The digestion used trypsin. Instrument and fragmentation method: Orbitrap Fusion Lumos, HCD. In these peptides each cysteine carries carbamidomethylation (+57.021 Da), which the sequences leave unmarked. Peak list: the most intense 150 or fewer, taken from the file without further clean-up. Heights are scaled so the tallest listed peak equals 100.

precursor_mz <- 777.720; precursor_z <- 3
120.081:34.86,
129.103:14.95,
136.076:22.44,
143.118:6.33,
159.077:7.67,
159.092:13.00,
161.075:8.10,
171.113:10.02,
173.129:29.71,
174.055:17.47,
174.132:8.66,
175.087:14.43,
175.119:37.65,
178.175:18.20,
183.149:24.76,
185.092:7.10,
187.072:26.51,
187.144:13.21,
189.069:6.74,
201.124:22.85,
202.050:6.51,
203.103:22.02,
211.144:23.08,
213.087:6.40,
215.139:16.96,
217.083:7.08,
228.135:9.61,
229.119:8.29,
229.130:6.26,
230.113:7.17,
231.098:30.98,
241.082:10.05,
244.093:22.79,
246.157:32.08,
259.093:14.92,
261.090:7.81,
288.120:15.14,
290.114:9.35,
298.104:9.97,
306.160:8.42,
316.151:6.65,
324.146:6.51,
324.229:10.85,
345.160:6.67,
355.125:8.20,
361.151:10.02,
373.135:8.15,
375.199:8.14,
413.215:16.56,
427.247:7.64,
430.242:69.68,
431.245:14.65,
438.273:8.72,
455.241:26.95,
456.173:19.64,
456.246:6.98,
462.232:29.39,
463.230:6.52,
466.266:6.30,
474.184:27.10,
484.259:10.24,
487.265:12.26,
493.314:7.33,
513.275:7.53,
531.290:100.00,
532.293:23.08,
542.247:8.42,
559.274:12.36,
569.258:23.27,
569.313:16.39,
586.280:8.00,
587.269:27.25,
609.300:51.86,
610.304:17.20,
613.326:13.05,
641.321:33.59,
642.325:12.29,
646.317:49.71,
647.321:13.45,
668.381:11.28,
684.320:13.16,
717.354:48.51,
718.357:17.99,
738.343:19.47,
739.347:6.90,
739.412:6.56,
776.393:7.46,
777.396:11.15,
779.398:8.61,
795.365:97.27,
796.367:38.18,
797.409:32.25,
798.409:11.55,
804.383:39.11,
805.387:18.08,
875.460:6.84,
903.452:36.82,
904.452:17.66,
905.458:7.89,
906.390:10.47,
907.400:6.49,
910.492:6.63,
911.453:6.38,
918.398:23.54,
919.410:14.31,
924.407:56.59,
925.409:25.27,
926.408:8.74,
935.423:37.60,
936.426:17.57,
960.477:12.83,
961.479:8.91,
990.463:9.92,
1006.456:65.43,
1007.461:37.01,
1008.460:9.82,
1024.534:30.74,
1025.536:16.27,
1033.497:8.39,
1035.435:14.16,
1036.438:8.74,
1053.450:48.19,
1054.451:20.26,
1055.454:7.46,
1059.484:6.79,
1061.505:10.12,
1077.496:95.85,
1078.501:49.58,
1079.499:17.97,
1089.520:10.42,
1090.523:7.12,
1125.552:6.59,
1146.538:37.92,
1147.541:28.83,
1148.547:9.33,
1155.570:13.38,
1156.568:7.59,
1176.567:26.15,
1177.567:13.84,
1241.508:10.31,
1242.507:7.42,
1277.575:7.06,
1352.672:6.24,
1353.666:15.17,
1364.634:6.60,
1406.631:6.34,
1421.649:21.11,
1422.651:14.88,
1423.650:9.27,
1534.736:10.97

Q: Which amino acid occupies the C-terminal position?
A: Residue: arginine (R).

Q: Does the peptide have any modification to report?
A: Yes - dioxidation on W16.

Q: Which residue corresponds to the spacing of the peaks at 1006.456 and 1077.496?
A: Peak-to-peak difference 71.040; matches alanine (A), residue mass 71.037.

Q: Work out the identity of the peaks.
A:
175.12	y1
246.16	y2
430.24	y4
531.29	y5
646.32	y6
717.35	y7
935.42	y8
1006.46	y9
1077.50	y10
1176.57	y11
1364.63	y13
1421.65	y14
1534.74	y15
231.10	b2
288.12	b3
474.18	b5
587.27	b6
684.32	b7
797.41	b8
910.49	b9
1024.53	b11
1155.57	b12
229.13	y2-NH3
413.22	y4-NH3
513.28	y5-H2O
918.40	y8-NH3
1059.48	y10-H2O
213.09	b2-H2O
456.17	b5-H2O
569.26	b6-H2O
779.40	b8-H2O
203.10	a2
559.27	a6
143.12	internal-IG-CO
159.08	internal-SA
161.08	internal-GM-CO
171.11	internal-IG
183.15	internal-IP-CO
185.09	internal-PS
187.07	internal-EG
189.07	internal-GM
201.12	internal-DI-CO
211.14	internal-IP
217.08	internal-DT
228.14	internal-IGG
229.12	internal-DI
244.09	internal-GAD
290.11	internal-AW[Dioxidation]
324.23	internal-IPI
345.16	internal-GGMV
361.15	internal-AAW[Dioxidation]
373.14	internal-EGAD
438.27	internal-PIIGG
569.31	internal-PIIGGM
159.09	imm. W
431.25	y4 isotope
532.29	y5 isotope
647.32	y6 isotope
718.36	y7 isotope
798.41	b8 isotope
936.43	y8 isotope
1007.46	y9 isotope
1008.46	y9 2nd isotope
1025.54	b11 isotope
1078.50	y10 isotope
1079.50	y10 2nd isotope
1156.57	b12 isotope
1177.57	y11 isotope
1422.65	y14 isotope
1423.65	y14 2nd isotope

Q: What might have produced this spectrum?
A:
1. TEGADIPIIGGMVAAW[Dioxidation]ADTPSAR (prob. 90%)

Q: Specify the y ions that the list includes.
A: y1, y2, y4, y5, y6, y7, y8, y9, y10, y11, y13, y14 and y15.

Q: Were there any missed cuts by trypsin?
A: No missed cleavages.